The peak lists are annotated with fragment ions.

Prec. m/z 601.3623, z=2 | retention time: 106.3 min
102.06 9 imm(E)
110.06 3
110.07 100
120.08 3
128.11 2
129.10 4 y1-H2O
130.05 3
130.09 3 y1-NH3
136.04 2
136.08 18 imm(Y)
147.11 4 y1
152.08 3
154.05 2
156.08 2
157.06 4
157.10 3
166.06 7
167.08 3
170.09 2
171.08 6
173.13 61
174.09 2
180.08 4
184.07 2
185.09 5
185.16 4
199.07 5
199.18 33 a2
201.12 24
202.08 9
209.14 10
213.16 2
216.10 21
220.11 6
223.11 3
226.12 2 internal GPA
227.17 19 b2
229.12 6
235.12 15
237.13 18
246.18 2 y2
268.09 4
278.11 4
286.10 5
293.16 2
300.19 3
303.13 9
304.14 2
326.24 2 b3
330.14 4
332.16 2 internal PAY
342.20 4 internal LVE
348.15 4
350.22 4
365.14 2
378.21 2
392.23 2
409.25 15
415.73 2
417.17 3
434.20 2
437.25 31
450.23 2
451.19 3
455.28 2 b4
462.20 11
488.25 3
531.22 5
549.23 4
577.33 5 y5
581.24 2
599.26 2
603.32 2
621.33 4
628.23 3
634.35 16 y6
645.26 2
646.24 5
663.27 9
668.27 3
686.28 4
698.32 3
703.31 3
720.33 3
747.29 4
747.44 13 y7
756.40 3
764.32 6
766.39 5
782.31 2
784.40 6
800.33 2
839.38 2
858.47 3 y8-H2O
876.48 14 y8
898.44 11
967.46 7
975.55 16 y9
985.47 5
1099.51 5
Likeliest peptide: LLVELGPAYVK [very high]
Chemical formula: C58H96N12O15
Theoretical neutral mass: 1200.7118 Da
Mass error: -1.5 ppm
Bond coverage: 7 of 10
Neutral mass: 1200.710 Da
Stretches of unproven order: P7-Y9

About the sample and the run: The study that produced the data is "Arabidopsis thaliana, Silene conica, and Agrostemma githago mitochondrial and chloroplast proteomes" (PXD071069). Sample details: organism: Arabidopsis thaliana; strain: Col-0; material: purified chloroplasts from rosette leaves; time: about 9 weeks after sowing; medium: potting mix, short day (10 h light); extract: PreOmics iST lysis, S-trap tryptic digest. Proteins were digested with trypsin. Run on Q Exactive HF, fragmented with HCD.